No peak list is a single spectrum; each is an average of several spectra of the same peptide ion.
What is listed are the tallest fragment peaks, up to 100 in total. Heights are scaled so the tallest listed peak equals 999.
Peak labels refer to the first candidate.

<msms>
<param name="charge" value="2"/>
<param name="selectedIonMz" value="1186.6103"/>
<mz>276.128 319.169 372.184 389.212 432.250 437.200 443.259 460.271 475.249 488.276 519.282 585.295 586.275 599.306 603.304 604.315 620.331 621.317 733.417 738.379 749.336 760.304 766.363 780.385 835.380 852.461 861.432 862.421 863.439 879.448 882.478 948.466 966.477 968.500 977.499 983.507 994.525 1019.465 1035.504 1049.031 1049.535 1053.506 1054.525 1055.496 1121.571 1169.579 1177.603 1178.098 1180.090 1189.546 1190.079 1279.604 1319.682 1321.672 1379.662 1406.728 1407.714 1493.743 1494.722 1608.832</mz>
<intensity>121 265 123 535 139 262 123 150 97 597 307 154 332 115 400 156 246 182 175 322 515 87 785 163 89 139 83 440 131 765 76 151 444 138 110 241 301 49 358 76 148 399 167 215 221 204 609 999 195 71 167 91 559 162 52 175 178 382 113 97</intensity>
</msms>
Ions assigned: 276.128 -> b2; 319.169 -> y3; 372.184 -> b3-NH3; 389.212 -> b3; 432.250 -> y4; 475.249 -> internal FIVD; 488.276 -> b4; 519.282 -> y5; 585.295 -> b5-H2O; 586.275 -> b5-NH3; 603.304 -> b5; 604.315 -> b5 isotope; 620.331 -> y6; 733.417 -> y7; 738.379 -> y14-H2O++; 749.336 -> b6-NH3; 766.363 -> b6; 861.432 -> b7-H2O; 862.421 -> b7-NH3; 863.439 -> y8-NH3; 879.448 -> b7; 948.466 -> b8-H2O; 966.477 -> b8; 977.499 -> y9-NH3; 994.525 -> y9; 1035.504 -> b9-H2O; 1049.031 -> y19++; 1049.535 -> y19++ isotope; 1053.506 -> b9; 1054.525 -> b9 isotope; 1177.603 -> precursor-H2O++; 1178.098 -> precursor-NH3++; 1279.604 -> b11; 1319.682 -> y12; 1406.728 -> y13; 1407.714 -> y13 isotope; 1493.743 -> y14; 1494.722 -> y14 isotope
Top candidate: QFIVDYISSPEVNFLTSISGR
P(correct): 99%
Modified residues: none
Molecular formula: C108H166N26O34
Residues whose order the peaks leave open: Q1-F2, P10-E11, N13-F14, S19-R21

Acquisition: Taxonomy: Zea mays. These are CID spectra.